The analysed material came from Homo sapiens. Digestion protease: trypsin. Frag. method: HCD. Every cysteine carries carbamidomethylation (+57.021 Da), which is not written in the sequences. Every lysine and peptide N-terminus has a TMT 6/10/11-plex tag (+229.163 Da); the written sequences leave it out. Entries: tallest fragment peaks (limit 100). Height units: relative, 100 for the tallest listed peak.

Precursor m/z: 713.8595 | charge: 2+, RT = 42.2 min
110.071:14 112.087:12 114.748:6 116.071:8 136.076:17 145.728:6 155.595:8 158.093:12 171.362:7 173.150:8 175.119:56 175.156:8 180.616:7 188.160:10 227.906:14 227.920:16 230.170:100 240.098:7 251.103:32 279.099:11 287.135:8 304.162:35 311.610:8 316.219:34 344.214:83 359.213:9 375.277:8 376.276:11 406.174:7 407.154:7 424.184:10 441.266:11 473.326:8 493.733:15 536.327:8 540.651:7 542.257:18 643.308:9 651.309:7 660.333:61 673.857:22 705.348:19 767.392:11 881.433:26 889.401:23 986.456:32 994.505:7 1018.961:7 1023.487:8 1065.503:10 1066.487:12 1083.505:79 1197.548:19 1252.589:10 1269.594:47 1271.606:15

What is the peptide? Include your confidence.
NPPGGDNLEER, confident, 99%

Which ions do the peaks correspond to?
intact tag 230.17 | b1 344.21 | y10 1083.51 | y5 660.33 | y1 175.12 | y2 304.16 | a1 316.22 | y9 986.46 | b7 881.43 | y8 889.40 | parent-NH3 2+ 705.35 | y10 2+ 542.26 | y9 2+ 493.73 | y10-NH3 1066.49 | y1-NH3 158.09 | imm(R-NH3) 112.09 | b6 767.39 | b2 441.27 | int. PPGGD 424.18 | b10 1252.59 | y10-H2O 1065.50 | y5-NH3 643.31 | y2-NH3 287.14

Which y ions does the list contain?
y1, y2, y5, y8, y9 and y10.

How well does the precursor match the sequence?
The error is -0.5 ppm relative to the theoretical m/z of 713.8598.

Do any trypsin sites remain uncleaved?
No site was missed.

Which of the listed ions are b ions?
b1, b2, b6, b7 and b10.